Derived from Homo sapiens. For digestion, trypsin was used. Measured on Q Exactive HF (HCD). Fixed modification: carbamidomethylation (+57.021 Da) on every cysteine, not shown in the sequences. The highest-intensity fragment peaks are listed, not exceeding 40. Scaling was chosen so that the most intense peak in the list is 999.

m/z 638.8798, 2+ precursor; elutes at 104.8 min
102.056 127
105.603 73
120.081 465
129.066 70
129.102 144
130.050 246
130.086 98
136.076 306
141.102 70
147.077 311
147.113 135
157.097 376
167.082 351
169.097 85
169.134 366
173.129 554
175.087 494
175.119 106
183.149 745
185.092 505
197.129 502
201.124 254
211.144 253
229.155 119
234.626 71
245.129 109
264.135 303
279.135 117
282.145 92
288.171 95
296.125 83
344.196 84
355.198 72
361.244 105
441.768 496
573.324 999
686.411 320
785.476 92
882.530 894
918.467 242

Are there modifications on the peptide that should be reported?
None.

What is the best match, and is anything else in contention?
{"PSPLPVIPDTIK": "99%"}

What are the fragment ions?
573.324 = y5; 882.530 = y8; 183.149 = PL-28 internal; 185.092 = b2; 197.129 = PV internal; 441.768 = y8^2; 157.097 = a2; 169.134 = PV-28 internal; 167.082 = b2-18; 686.411 = y6; 264.135 = b3-18; 211.144 = PL internal; 129.102 = y1-18; 147.113 = y1; 361.244 = y3; 130.086 = y1-17; 785.476 = y7; 282.145 = b3

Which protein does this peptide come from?
E3 ubiquitin-protein ligase HUWE1 (HUWE1, Q7Z6Z7), residues 1932 to 1943.

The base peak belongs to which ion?
mz=573.324; ion=y5; description=the last 5 residues (PDTIK), charge 1+